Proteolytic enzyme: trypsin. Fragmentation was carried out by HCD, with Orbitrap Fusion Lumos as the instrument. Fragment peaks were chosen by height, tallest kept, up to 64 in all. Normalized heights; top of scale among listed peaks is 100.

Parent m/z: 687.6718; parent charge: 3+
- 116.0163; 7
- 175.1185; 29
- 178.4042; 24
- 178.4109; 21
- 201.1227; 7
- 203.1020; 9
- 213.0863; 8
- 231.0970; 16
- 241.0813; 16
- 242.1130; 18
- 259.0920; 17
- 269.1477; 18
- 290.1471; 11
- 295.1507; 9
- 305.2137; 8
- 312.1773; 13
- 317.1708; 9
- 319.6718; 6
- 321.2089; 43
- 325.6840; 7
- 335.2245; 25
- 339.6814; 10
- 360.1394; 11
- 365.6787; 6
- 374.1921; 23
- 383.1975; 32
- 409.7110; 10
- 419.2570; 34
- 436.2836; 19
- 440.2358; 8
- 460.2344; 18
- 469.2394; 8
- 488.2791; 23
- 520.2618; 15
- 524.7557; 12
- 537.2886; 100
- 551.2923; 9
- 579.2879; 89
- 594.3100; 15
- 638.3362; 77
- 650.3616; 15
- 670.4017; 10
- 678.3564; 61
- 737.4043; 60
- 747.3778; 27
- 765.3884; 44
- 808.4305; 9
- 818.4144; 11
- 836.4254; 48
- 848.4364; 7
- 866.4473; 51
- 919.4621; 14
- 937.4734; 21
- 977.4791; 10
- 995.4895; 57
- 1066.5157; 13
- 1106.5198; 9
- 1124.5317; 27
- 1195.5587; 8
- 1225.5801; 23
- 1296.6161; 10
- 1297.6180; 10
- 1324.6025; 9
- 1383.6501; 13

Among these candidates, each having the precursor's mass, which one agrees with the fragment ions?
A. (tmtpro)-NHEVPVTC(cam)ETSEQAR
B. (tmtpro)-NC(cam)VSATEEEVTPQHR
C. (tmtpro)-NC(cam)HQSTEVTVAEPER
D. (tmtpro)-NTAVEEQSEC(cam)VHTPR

Option B.

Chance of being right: 99%
Annotation:
y4	537.2886
b2	579.2879
y5	638.3362
b3	678.3564
y6	737.4043
y8	995.4895
y7	866.4473
b5	836.4254
b4	765.3884
b1	419.2570
y1	175.1185
y9	1124.5317
b4-18	747.3778
y10	1225.5801
b6	937.4734
y4(2+)	269.1477
internal EE	259.0920
internal EE-18	241.0813
internal TE	231.0970
a3	650.3616
y4-17	520.2618
b6-18	919.4621
y12	1383.6501
y2	312.1773
b7	1066.5157
b5-18	818.4144
internal TEE	360.1394
y8-18	977.4791
y11 M+1	1297.6180
y11	1296.6161
b9	1324.6025
internal TE-28	203.1020
a2	551.2923
y9-18	1106.5198
y2-17	295.1507
a5	808.4305
b8	1195.5587
internal TE-18	213.0863
cleaved tag	305.2137
y3	440.2358
y7-18	848.4364
internal VT	201.1227
y5(2+)	319.6718